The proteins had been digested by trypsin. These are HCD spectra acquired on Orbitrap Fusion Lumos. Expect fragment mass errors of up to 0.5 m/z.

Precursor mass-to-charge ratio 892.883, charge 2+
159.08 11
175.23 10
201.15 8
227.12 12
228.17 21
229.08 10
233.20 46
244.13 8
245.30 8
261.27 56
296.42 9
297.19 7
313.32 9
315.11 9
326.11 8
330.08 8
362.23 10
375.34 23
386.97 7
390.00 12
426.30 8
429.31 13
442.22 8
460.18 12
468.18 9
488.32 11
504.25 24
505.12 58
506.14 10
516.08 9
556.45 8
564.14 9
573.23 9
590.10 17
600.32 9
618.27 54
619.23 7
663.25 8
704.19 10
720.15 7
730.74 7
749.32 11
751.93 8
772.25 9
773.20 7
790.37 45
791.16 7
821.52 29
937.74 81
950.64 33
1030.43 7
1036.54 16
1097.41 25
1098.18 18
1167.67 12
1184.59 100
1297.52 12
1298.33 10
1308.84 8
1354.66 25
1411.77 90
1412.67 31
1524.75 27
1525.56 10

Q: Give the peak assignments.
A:
* 227.12 = b2
* 362.23 = y3
* 460.18 = y4-NH3 or y8-H2O++
* 505.12 = b4
* 506.14 = b4 iso1
* 600.32 = b5-H2O
* 618.27 = b5
* 619.23 = b5 iso1
* 749.32 = b6
* 790.37 = y7
* 1036.54 = y9
* 1167.67 = y10

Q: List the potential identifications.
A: {"(pyro)-QDYDLMVFPESDSQK": "99%"}

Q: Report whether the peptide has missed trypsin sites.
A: None present.